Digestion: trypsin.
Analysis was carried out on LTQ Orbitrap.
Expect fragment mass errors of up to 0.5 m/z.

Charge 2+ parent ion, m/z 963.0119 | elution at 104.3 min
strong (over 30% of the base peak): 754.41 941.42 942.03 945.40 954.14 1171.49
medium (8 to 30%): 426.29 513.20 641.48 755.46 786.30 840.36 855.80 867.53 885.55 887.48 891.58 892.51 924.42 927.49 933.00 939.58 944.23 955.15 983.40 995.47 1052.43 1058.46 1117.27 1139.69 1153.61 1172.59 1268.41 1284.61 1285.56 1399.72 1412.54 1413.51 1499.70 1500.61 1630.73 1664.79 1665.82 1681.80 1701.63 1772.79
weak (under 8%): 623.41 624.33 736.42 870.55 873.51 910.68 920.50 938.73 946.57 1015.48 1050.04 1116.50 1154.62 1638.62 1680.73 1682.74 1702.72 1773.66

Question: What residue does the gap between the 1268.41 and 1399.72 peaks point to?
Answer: The difference is 131.31, which corresponds to methionine (M), residue mass 131.04.

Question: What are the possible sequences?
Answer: {"ALDLLMESNAIIQSMAAK[Label:13C(6)]": 0.99}

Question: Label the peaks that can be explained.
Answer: {"954.14": "p-H2O²⁺", "754.41": "y7", "1171.49": "b11", "1284.61": "b12", "1058.46": "b10", "1412.54": "b13", "513.20": "y5", "1052.43": "y10", "755.46": "y7 13C", "867.53": "y8", "1701.63": "b16", "927.49": "y17²⁺", "1268.41": "y12", "641.48": "y6", "1139.69": "y11", "1172.59": "b11 13C", "1399.72": "y13", "1285.56": "b12 13C", "1630.73": "b15", "1500.61": "b14 13C", "786.30": "b7", "1499.70": "b14", "1772.79": "b17", "1413.51": "b13 13C", "1153.61": "b11-H2O", "426.29": "y4", "873.51": "b8", "1702.72": "b16 13C", "736.42": "y7-H2O", "1773.66": "b17 13C", "623.41": "y6-H2O", "920.50": "y9-H2O"}

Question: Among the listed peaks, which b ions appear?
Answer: b7, b8, b10, b11, b12, b13, b14, b15, b16 and b17.

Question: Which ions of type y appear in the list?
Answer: y4, y5, y6, y7, y8, y10, y11, y12, y13 and y17.